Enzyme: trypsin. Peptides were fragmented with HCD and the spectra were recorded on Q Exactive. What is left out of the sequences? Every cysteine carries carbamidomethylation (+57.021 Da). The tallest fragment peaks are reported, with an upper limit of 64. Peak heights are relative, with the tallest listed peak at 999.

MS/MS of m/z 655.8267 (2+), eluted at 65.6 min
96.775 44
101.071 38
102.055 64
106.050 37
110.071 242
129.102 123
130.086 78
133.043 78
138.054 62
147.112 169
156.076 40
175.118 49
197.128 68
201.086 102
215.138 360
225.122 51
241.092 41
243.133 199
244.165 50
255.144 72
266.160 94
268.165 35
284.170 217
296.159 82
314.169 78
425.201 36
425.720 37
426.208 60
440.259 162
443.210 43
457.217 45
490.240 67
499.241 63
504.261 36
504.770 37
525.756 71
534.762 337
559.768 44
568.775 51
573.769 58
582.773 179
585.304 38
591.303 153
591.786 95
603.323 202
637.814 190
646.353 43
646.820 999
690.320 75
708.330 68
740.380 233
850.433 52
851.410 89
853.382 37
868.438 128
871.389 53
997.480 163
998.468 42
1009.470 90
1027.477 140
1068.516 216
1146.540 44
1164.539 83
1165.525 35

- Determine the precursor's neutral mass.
  By the relation M = (m/z − 1.00728) × 2, M is 1309.639 Da.

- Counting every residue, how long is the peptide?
  Residue count: 11.

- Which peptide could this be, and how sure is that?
  ELAEQHYGVHK
Reliability: 0.99

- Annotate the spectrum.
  {"imm. Q": 101.071, "a1": 102.055, "imm. H": 110.071, "y1-H2O": 129.102, "y1-NH3": 130.086, "y1": 147.112, "int. AE": 201.086, "a2": 215.138, "b2-H2O": 225.122, "b2": 243.133, "y2-H2O": 266.160, "y2": 284.170, "b3-H2O": 296.159, "b3": 314.169, "b4-H2O": 425.201, "y7-NH3(2+)": 426.208, "y4": 440.259, "b4": 443.210, "int. HYGV": 457.217, "y8-H2O(2+)": 490.240, "y8(2+)": 499.241, "y9-H2O(2+)": 525.756, "y9(2+)": 534.762, "b10-H2O(2+)": 573.769, "b10(2+)": 582.773, "y10(2+)": 591.303, "y5": 603.323, "precursor-H2O(2+)": 646.820, "b6-H2O": 690.320, "b6": 708.330, "y6": 740.380, "y7-NH3": 851.410, "b7-H2O": 853.382, "y7": 868.438, "b7": 871.389, "y8": 997.480, "b9-H2O": 1009.470, "b9": 1027.477, "y9": 1068.516, "b10": 1164.539}